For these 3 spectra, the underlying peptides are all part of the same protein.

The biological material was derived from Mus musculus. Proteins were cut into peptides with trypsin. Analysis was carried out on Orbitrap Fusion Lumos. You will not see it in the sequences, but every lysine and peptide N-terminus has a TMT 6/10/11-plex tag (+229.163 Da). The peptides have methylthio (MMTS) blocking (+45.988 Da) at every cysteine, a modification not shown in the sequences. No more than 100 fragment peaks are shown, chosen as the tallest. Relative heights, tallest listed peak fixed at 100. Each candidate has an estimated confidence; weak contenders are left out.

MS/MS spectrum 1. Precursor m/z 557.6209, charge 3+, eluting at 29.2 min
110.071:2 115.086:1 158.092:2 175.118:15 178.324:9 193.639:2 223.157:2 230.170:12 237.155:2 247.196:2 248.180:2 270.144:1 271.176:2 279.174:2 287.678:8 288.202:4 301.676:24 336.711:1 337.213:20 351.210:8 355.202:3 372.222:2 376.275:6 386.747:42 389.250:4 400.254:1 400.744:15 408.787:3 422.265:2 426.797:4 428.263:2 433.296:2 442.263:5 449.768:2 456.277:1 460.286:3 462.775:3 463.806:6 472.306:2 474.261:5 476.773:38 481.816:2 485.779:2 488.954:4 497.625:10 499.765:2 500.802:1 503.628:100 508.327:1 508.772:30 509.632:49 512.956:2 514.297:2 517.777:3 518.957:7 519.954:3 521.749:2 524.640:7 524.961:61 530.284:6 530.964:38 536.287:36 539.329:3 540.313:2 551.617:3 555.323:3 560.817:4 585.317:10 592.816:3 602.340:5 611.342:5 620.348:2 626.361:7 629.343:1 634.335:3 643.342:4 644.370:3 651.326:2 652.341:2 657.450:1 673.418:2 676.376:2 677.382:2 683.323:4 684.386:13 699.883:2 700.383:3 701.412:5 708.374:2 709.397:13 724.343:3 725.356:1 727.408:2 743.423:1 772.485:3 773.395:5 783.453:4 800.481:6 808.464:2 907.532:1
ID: RSEVVM(ox)S(ph)PATLR - 99%
Fragment annotation:
175.118: y1
288.202: y2
389.250: y3
460.286: y4
279.174: y5++
724.343: y6
193.639: b1++
237.155: b2++
602.340: b3
301.676: b3++
701.412: b4
351.210: b4++
800.481: b5
400.744: b5++
474.261: b6++
158.092: y1-NH3
271.176: y2-NH3
372.222: y3-NH3
539.329: y5-H2O
540.313: y5-NH3
626.361: y6-H3PO4
773.395: y7-H3PO4
456.277: b2-NH3
585.317: b3-NH3
684.386: b4-NH3
783.453: b5-NH3
508.772: b7-H3PO4++
592.816: b9-H3PO4++
643.342: b10-H3PO4++
683.323: b10-H2O++
699.883: b11-H3PO4++
673.418: a4
772.485: a5
524.961: p-H3PO4+++
536.287: p-CH4SO+++
551.617: p-H2O+++
270.144: internal-PAT
230.170: cleaved tag
700.383: b11-H3PO4++ M+1

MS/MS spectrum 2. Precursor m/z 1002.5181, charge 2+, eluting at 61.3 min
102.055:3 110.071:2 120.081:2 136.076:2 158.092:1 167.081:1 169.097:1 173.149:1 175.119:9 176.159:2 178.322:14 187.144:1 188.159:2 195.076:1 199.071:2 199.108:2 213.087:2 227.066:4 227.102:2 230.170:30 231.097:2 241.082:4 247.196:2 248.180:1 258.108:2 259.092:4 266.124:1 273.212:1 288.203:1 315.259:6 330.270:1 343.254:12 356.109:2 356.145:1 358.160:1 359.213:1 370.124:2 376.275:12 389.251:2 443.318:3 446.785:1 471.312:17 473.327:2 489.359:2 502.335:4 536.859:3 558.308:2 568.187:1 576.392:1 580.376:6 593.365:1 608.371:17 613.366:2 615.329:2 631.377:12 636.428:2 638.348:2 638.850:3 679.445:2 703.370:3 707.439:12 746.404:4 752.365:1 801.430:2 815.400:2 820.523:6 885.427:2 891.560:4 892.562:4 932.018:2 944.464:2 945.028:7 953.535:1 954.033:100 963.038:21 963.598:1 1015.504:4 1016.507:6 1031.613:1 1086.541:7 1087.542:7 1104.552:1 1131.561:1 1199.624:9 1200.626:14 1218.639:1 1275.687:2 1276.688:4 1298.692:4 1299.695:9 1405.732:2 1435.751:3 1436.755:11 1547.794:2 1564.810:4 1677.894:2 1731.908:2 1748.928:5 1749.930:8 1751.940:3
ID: LQHVLAAS(ph)EDELTLR - 99%
Fragment annotation:
175.119: y1
288.203: y2
389.251: y3
502.335: y4
631.377: y5
746.404: y6
343.254: b1
471.312: b2
608.371: b3
707.439: b4
820.523: b5
891.560: b6
158.092: y1-NH3
613.366: y5-H2O
944.464: y8-H3PO4
1015.504: y9-H3PO4
1086.541: y10-H3PO4
1199.624: y11-H3PO4
1298.692: y12-H3PO4
1435.751: y13-H3PO4
1031.613: b8-H3PO4
1275.687: b10-H3PO4
638.348: b10-H3PO4++
315.259: a1
443.318: a2
580.376: a3
679.445: a4
953.535: p-H3PO4++
358.160: internal-DEL
102.055: imm(E)
110.071: imm(H)
230.170: cleaved tag
638.850: b10-H3PO4++ M+1
892.562: b6 M+1
1087.542: y10-H3PO4 M+1

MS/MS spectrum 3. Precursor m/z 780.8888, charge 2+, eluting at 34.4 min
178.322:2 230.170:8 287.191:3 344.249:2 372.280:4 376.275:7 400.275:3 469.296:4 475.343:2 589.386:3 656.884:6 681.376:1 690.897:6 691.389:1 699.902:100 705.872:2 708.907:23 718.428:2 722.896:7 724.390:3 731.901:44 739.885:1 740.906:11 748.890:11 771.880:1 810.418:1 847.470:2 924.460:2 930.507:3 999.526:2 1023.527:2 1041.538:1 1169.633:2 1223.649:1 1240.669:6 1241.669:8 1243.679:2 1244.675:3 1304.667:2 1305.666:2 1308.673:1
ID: GIS(ph)M(ox)EENVK - 99%
Fragment annotation:
376.275: y1
475.343: y2
589.386: y3
718.428: y4
847.470: y5
287.191: b1
400.275: b2
930.507: y6-CH4SO
469.296: b3-H3PO4
372.280: a2
731.901: p-H3PO4++
748.890: p-CH4SO++
771.880: p-H2O++
230.170: cleaved tag

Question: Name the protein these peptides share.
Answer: Xin actin-binding repeat-containing protein 2 (Xirp2, Q4U4S6).